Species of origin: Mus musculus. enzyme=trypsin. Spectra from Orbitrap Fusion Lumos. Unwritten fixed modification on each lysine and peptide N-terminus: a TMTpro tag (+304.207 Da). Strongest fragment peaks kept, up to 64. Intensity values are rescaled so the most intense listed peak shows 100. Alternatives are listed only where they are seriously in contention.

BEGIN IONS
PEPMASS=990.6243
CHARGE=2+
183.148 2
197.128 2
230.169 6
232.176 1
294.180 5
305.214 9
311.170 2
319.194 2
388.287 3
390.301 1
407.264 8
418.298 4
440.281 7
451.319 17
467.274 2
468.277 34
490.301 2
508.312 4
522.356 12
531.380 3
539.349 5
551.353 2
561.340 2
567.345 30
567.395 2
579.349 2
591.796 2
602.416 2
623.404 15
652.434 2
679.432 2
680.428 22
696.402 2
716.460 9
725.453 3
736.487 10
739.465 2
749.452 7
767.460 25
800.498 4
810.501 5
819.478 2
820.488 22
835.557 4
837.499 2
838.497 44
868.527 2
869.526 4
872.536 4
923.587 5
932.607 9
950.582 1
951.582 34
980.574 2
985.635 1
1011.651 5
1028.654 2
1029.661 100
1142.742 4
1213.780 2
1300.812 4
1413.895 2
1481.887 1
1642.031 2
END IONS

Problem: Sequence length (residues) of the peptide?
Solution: It has 13 residues.

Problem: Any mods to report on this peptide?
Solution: No reportable modification.

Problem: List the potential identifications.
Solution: YVISAIPPVLTAK
Probability correct: 99%

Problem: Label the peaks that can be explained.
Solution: 451.319 = y1, 522.356 = y2, 623.404 = y3, 736.487 = y4, 835.557 = y5, 932.607 = y6, 1029.661 = y7, 1142.742 = y8, 1213.780 = y9, 1300.812 = y10, 1413.895 = y11, 468.277 = b1, 567.345 = b2, 680.428 = b3, 767.460 = b4, 838.497 = b5, 951.582 = b6, 1011.651 = y7-H2O, 749.452 = b4-H2O, 820.488 = b5-H2O, 440.281 = a1, 539.349 = a2, 652.434 = a3, 739.465 = a4, 810.501 = a5, 923.587 = a6, 197.128 = int(PV), 294.180 = int(PPV), 407.264 = int(IPPV), 508.312 = int(PPVLT), 579.349 = int(PPVLTA), 305.214 = cleaved tag